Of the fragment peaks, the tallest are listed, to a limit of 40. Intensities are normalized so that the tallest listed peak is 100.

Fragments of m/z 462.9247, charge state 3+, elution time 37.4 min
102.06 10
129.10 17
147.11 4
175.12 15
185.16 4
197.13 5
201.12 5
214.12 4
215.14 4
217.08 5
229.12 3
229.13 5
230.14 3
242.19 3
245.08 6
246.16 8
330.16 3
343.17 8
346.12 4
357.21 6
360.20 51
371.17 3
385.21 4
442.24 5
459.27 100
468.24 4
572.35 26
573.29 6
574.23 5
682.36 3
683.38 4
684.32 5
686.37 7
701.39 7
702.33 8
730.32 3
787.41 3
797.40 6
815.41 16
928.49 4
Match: IKDLTDEIVNAR
Confidence in the match: high, 95%
PTMs: none | Molecular formula: C59H103N17O21 | Monoisotopic mass: 1385.7514 Da | Share of listed intensity explained: 85% | Observed mass: 1385.752 Da
Fragment ions: {"y1": 175.12, "y2": 246.16, "y3": 360.20, "y4": 459.27, "y4++": 230.14, "y5": 572.35, "y6": 701.39, "y10++": 573.29, "b2": 242.19, "b3": 357.21, "b6": 686.37, "b7": 815.41, "b8": 928.49, "y2-NH3": 229.13, "y3-NH3": 343.17, "y4-NH3": 442.24, "y6-H2O": 683.38, "b7-H2O": 797.40, "a7": 787.41, "int. LT-H2O": 197.13, "int. DL-CO": 201.12, "int. VN": 214.12, "int. LT": 215.14, "int. TD": 217.08, "int. DL": 229.12, "int. DE": 245.08, "int. DLT": 330.16, "int. TDE": 346.12, "Imm-E": 102.06}

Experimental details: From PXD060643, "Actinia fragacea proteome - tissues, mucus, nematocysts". The sample analysed here came from Actinia fragacea. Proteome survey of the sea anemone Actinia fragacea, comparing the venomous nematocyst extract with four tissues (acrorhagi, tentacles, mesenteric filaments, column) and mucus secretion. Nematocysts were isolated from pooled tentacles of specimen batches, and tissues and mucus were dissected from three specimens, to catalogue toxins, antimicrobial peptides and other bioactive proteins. Sample conditions: extract: SDT buffer protein extract, trypsin digest. Digestion was done with trypsin. Instrument = Q Exactive HF.